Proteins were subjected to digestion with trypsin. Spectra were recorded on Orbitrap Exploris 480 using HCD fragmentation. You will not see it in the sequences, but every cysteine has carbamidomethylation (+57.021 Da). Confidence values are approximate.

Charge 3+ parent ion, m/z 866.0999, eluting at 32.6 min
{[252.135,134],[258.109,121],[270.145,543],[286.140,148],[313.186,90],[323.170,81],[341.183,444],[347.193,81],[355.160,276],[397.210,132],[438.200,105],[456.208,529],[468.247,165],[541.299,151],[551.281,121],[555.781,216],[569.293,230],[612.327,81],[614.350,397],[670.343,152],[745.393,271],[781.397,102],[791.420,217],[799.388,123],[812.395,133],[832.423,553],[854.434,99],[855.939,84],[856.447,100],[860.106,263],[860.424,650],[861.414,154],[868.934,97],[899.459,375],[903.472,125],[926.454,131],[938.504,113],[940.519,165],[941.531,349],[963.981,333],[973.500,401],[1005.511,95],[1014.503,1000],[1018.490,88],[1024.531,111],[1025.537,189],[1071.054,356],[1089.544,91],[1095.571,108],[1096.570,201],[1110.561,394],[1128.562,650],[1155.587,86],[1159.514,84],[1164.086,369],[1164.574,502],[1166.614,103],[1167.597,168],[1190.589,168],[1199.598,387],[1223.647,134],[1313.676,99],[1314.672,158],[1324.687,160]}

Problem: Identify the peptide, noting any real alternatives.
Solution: TPAADITESESGLTLHLDMPGLEAK
Assignment confidence: high
Competing matches: none

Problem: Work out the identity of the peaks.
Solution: y3 347.193, y6 614.350, y7 745.393, y8 860.424, y9 973.500, y10 1110.561, y10²⁺ 555.781, y11 1223.647, y11²⁺ 612.327, y12 1324.687, y15²⁺ 791.420, y16²⁺ 855.939, y17²⁺ 899.459, y18²⁺ 963.981, y19²⁺ 1014.503, y20²⁺ 1071.054, y21²⁺ 1128.562, y22²⁺ 1164.086, y23²⁺ 1199.598, y24³⁺ 832.423, b3 270.145, b4 341.183, b5 456.208, b6 569.293, b7 670.343, b8 799.388, b12 1159.514, b16²⁺ 812.395, b17²⁺ 868.934, b18²⁺ 926.454, y23-H2O²⁺ 1190.589, b3-H2O 252.135, b4-H2O 323.170, b5-H2O 438.200, b6-H2O 551.281, a4 313.186, a6 541.299, precursor-H2O³⁺ 860.106, internal-AAD 258.109, internal-PAAD 355.160, internal-PGLE 397.210, internal-PAADI 468.247, y16²⁺ 13C 856.447
Looks chimeric with: GEVMFAASGVTTGDFLK/2 at m/z 865.42, with b3 286.140, y10 1024.531, y11 1095.571, y12 1166.614, y13 1313.676